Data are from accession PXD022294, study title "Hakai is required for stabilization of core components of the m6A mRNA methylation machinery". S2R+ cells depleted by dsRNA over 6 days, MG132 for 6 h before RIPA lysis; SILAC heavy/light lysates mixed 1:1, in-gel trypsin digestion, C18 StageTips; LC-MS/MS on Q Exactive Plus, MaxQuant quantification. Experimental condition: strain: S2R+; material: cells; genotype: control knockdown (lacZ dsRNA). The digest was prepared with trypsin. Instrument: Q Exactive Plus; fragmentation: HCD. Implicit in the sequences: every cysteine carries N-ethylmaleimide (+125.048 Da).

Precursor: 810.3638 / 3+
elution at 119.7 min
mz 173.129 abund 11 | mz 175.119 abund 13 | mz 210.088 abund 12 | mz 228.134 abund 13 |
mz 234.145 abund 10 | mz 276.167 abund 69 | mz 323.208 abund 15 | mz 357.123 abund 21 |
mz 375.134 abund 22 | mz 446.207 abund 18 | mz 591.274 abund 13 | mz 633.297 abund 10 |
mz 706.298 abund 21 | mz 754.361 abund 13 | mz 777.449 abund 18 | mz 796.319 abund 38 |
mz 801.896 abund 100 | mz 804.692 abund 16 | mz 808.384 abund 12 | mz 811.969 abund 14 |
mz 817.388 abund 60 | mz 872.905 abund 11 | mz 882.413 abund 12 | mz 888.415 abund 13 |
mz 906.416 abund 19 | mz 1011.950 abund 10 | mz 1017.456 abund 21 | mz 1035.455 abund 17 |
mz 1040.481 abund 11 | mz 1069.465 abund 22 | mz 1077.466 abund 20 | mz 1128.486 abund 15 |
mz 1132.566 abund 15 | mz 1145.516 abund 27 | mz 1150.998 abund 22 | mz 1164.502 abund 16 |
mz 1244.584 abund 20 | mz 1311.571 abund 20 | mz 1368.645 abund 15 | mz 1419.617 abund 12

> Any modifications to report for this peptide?
No, none.

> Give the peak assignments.
y1 +R = 175.119; y2 +T = 276.167; y5 +EAD = 591.274; y6 +D = 706.298; y8 +SL = 906.416; y9 +E = 1035.455; y10 +E = 1164.502; y11 +F = 1311.571; y14^2+ +PPK = 817.388; y17^2+ +MEE = 1011.950; y18^2+ +D = 1069.465; y19^2+ +Y = 1150.998; b6 = 796.319; b10^2+ = 633.297; b18^2+ = 1077.466; y9-H2O = 1017.456; y14-H2O^2+ = 808.384; y15-H2O^2+ = 872.905; parent-NH3^3+ = 804.692; internal-PPK = 323.208

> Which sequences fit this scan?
{"KYDMEEPPKFEESLDEADTR": "high"}

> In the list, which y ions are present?
y1, y2, y5, y6, y8, y9, y10, y11, y14, y17, y18 and y19.

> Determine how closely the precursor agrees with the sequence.
Expected m/z 810.3653; deviation -1.8 ppm.

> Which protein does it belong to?
Chromodomain-helicase-DNA-binding protein Mi-2 homolog (Mi-2, O97159), residues 557 to 576 (shared; other genes: 1).